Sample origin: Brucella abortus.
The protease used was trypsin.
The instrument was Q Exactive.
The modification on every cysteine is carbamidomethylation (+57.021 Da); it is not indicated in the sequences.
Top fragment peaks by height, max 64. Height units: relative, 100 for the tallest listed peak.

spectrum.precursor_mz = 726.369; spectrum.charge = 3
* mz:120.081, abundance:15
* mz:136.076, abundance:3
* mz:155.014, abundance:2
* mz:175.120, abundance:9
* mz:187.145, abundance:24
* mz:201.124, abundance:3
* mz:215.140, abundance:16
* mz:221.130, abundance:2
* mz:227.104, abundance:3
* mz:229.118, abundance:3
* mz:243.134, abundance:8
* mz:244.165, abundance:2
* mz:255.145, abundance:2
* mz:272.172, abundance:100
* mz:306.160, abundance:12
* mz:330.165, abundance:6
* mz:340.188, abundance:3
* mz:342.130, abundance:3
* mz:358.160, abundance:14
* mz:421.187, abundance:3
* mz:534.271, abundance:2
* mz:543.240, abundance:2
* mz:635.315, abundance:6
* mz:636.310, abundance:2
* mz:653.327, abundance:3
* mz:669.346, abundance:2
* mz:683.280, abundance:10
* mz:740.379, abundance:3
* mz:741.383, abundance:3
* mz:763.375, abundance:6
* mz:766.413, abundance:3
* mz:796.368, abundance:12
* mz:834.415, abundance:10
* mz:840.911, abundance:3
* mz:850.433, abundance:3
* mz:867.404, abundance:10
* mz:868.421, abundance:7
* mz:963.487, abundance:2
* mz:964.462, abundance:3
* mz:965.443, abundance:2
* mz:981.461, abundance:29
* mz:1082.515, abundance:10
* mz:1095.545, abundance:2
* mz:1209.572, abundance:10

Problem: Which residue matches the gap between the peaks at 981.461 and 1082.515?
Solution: The spacing of 101.054 matches threonine (T), whose residue mass is 101.048.

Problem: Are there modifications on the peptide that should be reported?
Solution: None to report.

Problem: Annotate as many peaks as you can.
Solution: 175.120: y1 +R, 272.172: y2 +P, 534.271: y4 +FD, 635.315: y5 +T, 763.375: y6 +Q, 834.415: y7 +A, 981.461: y8 +F, 1082.515: y9 +T, 215.140: b2 +TL, 330.165: b3 +D, 669.346: b6 +PEL, 740.379: b7 +A, 255.145: y2-NH3, 963.487: y8-H2O, 850.433: b9-H2O, 964.462: b10-H2O, 965.443: b10-NH3, 187.145: a2, 201.124: internal-LD-CO, 227.104: internal-PE, 229.118: internal-LD, 340.188: internal-PEL, 342.130: internal-DPE, 120.081: immonium F

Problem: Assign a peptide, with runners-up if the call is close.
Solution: TLDPELAGANITFAQTFDPR (0.99)
Further peaks fit a co-eluting peptide: LEDINAIFDDMR/2 at m/z 726.35, with 243.134: b2, 306.160: y2, 358.160: b3, 421.187: y3, 683.280: y5, 796.368: y6, 867.404: y7